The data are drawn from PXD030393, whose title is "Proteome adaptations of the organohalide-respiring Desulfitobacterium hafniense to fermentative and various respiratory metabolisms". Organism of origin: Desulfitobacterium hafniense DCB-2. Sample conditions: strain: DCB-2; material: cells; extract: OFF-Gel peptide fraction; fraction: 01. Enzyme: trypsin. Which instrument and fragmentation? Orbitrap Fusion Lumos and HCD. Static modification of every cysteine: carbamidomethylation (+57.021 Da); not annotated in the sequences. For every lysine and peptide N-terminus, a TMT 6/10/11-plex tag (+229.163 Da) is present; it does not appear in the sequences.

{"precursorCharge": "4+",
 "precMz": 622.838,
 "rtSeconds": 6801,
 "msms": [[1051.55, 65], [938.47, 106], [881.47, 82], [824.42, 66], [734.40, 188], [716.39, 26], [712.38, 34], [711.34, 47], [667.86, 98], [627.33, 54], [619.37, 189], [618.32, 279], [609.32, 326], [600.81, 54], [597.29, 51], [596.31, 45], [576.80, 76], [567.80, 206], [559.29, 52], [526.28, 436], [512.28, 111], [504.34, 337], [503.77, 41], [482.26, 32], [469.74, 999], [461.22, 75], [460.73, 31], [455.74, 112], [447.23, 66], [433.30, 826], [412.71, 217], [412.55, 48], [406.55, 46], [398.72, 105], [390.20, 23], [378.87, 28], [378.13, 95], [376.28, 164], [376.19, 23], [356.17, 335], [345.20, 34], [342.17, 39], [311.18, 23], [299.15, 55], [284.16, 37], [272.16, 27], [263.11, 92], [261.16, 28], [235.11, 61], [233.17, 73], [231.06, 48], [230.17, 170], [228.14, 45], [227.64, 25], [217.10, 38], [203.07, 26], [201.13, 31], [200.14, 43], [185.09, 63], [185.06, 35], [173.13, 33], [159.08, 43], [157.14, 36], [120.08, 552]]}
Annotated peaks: 120.08 is immonium F, 173.13 is internal TV-CO, 200.14 is internal NL-CO, 201.13 is internal TV, 203.07 is internal DD-CO, 228.14 is internal NL, 230.17 is tag ion, 231.06 is internal DD, 233.17 is internal LF-CO, 235.11 is internal FD-CO, 261.16 is internal LF, 263.11 is internal FD, 272.16 is internal TVA, 299.15 is b3++, 345.20 is b1, 356.17 is b4++, 376.19 is internal LFD, 376.28 is y1, 378.13 is internal FDD, 412.71 is b5++, 433.30 is y2, 460.73 is b6-H2O++, 461.22 is b6-NH3++, 469.74 is b6++, 482.26 is b2, 504.34 is y3, 526.28 is b7++, 567.80 is b8-H2O++, 576.80 is b8++, 597.29 is b3, 618.32 is b9-H2O++, 619.37 is y4, 627.33 is b9++, 667.86 is b10-H2O++, 711.34 is b4, 712.38 is b11++, 716.39 is y5-H2O, 734.40 is y5, 824.42 is b5, 881.47 is y6, 938.47 is b6, 1051.55 is b7
Top candidate: DHDNLNITTVAALFDDAGK
P(correct): 0.99
Mods: only the fixed ones
Elemental formula: C103[13C]8H176N26[15N]2O36
Calculated monoisotopic mass: 2487.3011 Da
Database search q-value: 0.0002